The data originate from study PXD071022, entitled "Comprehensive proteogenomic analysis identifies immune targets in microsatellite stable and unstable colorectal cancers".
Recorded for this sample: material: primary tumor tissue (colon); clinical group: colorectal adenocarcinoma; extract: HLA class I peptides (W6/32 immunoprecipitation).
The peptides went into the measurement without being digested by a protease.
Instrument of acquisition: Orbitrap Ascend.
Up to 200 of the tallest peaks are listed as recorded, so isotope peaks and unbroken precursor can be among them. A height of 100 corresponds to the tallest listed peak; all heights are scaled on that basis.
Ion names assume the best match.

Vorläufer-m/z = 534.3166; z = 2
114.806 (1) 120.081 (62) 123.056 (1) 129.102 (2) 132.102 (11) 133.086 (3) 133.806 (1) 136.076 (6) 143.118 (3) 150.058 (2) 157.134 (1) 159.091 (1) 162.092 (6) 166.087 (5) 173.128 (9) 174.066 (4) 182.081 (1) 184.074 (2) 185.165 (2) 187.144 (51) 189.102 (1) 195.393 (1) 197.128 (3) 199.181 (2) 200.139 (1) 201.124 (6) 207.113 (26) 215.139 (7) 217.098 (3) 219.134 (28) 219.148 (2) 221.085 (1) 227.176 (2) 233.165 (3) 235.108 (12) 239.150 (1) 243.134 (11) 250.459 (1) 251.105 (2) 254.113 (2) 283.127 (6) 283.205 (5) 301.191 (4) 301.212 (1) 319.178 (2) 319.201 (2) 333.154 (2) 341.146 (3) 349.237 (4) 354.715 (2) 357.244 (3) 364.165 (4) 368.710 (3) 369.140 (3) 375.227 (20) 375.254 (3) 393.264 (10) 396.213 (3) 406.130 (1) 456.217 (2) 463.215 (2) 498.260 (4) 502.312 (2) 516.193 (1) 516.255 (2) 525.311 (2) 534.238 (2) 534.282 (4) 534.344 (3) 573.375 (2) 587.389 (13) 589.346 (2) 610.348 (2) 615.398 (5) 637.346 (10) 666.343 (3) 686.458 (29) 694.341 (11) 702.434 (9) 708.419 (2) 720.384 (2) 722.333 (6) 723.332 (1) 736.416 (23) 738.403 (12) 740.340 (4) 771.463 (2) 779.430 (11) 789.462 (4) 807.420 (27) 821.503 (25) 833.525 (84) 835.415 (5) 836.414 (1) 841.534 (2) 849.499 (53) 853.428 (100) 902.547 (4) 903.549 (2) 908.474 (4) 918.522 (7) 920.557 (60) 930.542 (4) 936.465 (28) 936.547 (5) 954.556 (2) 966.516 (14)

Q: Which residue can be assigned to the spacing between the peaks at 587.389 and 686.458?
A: With a residue mass of 99.068, valine (V) matches the gap of 99.069.

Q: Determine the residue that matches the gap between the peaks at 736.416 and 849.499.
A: For a gap of 113.083, the match is leucine or isoleucine (L/I), with residue mass 113.084.

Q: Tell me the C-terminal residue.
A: L/I (leucine or isoleucine).

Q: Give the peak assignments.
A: 120.081 = imm F | 132.102 = y1+ | 201.124 = y2-H2O+ | 207.113 = a2+ | 217.098 = b2-H2O+ | 219.134 = y2+ | 235.108 = b2+ | 319.178 = b5++ | 364.165 = b3-H2O+ | 368.710 = b6++ | 502.312 = FVRV internal | 525.311 = parent-H2O++ | 587.389 = y5+ | 637.346 = b5+ | 686.458 = y6+ | 708.419 = a6+ | 736.416 = b6+ | 821.503 = a7+ | 833.525 = y7+ | 849.499 = b7+ | 902.547 = y8-H2O+ | 903.549 = y8-H2O+ M+1 | 918.522 = b8-H2O+ | 920.557 = y8+

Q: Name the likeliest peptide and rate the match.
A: FSFVRVISL
Confidence: 0.99

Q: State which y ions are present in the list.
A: y1, y2, y5, y6, y7 and y8.

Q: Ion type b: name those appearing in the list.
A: b2, b5, b6 and b7.

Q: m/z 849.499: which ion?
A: The signal at m/z 849.499 is annotated b7+: the first 7 residues (FSFVRVI), charge 1+.